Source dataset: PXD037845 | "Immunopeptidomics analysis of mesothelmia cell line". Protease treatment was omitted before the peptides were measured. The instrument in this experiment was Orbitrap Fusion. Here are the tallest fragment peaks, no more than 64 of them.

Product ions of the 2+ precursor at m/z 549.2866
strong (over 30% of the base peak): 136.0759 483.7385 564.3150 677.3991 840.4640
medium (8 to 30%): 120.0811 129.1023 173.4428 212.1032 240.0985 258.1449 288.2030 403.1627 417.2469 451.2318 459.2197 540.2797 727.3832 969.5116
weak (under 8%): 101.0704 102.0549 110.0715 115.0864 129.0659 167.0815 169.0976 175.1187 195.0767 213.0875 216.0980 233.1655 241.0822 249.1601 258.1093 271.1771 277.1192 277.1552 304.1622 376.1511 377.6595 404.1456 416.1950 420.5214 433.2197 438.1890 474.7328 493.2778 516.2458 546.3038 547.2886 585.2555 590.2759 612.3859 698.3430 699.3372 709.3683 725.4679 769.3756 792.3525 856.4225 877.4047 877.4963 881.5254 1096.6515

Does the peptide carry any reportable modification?
Nope.

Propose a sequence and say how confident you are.
QEYLFERI
Match confidence: secure

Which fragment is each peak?
101.0704 a(1)
102.0549 immonium E
120.0811 immonium F
136.0759 immonium Y
240.0985 b(2)-H2O
241.0822 b(2)-NH3
249.1601 internal-YL-CO
258.1093 b(2)
271.1771 y(2)-NH3
277.1192 internal-FE
277.1552 internal-YL
288.2030 y(2)
403.1627 b(3)-H2O
404.1456 b(3)-NH3
417.2469 y(3)
433.2197 internal-FER
474.7328 b(7)-H2O 2+
483.7385 b(7) 2+
516.2458 b(4)-H2O
540.2797 prec-H2O 2+
546.3038 y(4)-H2O
547.2886 y(4)-NH3
564.3150 y(4)
677.3991 y(5)
792.3525 b(6)-H2O
840.4640 y(6)
969.5116 y(7)